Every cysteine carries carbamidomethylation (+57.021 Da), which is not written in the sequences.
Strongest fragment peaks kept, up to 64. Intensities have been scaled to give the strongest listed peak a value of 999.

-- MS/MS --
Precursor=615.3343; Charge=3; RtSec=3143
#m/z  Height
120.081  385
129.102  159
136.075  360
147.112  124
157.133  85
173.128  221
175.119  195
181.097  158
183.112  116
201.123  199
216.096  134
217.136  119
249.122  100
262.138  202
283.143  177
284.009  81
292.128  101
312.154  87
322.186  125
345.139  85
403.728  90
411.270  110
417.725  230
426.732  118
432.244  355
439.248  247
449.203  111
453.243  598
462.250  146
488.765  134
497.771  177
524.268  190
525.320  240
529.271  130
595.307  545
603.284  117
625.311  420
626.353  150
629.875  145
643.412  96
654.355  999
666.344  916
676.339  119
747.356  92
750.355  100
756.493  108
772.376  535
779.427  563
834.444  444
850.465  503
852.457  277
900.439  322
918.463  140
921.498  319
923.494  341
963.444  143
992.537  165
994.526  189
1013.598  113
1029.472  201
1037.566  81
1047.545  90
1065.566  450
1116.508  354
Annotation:
m/z 147.112: y1
m/z 262.138: y2
m/z 432.244: y4
m/z 595.307: y5
m/z 666.344: y6
m/z 779.427: y7
m/z 850.465: y8
m/z 921.498: y9
m/z 992.537: y10
m/z 411.270: b3
m/z 654.355: b5
m/z 852.457: b7
m/z 426.732: b7(2+)
m/z 923.494: b8
m/z 462.250: b8(2+)
m/z 994.526: b9
m/z 497.771: b9(2+)
m/z 1065.566: b10
m/z 129.102: y1-H2O
m/z 834.444: b7-H2O
m/z 417.725: b7-H2O(2+)
m/z 453.243: b8-H2O(2+)
m/z 488.765: b9-H2O(2+)
m/z 1037.566: a10
m/z 292.128: internal AYG
m/z 449.203: internal YGLD
m/z 136.075: Y immonium
Putative IDs:
  [Acetyl]-RVINEPTAAALAYGLDK - very strong
Elemental formula: C82H134N22O26 | Calculated mass: 1842.9840 Da | Error: -1.6 ppm | Bond coverage: 11 of 16 | Species: Homo sapiens | Precursor neutral mass: 1842.981 Da | Order taken from the database: R1-I3, N4-E5, P6-T7, G14-L15

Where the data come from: Sample source (organism): Homo sapiens. Fragmentation used: HCD.